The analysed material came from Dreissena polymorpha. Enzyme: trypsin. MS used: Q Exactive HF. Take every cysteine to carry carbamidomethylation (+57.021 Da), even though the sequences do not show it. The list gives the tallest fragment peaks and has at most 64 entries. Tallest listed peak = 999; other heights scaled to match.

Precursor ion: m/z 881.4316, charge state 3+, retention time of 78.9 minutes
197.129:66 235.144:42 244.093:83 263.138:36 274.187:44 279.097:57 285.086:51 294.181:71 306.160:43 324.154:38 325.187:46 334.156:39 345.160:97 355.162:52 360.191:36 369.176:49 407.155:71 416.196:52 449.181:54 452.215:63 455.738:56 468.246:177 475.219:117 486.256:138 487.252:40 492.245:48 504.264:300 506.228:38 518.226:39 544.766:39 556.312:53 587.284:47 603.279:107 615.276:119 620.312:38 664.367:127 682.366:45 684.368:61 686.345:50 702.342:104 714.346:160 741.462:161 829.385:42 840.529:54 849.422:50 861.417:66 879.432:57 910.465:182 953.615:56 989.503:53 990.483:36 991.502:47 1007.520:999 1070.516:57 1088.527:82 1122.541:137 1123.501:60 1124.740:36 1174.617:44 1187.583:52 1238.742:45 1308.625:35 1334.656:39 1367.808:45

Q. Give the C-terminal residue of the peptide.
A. K = lysine.

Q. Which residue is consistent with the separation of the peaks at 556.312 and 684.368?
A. Peak-to-peak difference 128.056; matches glutamine (Q), residue mass 128.059.

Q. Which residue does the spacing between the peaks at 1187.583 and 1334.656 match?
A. The observed gap, 147.073, agrees with the residue mass of phenylalanine (F), 147.068.

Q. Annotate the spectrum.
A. 197.129 (y3++) | 235.144 (internal VY-CO) | 244.093 (internal DQ) | 263.138 (internal VY) | 279.097 (internal YD) | 294.181 (y2+) | 306.160 (internal FW-CO) | 324.154 (internal PPE) | 334.156 (internal FW) | 355.162 (internal PEQ) | 360.191 (internal PVY) | 369.176 (b3-H2O+) | 407.155 (internal YDQ) | 449.181 (internal FWD) | 452.215 (internal PPEQ) | 455.738 (y7++) | 468.246 (b4-H2O+) | 475.219 (internal PVYD) | 486.256 (b4+) | 504.264 (y8++) | 506.228 (internal VYDQ) | 518.226 (internal PEQY) | 544.766 (b9++) | 556.312 (y4+) | 603.279 (internal PVYDQ) | 615.276 (internal PPEQY) | 664.367 (b6-H2O+) | 682.366 (b6+) | 684.368 (y5+) | 702.342 (internal PVYDQV) | 714.346 (internal PPEQYV) | 910.465 (y7+) | 989.503 (y8-H2O+) | 990.483 (y8-NH3+) | 1007.520 (y8+) | 1070.516 (b9-H2O+) | 1088.527 (b9+) | 1122.541 (y9+) | 1187.583 (b10+) | 1308.625 (y10+) | 1334.656 (b11+)

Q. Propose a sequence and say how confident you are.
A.
1. EEKVPVYDQVFWDPPEQYVFK, 99%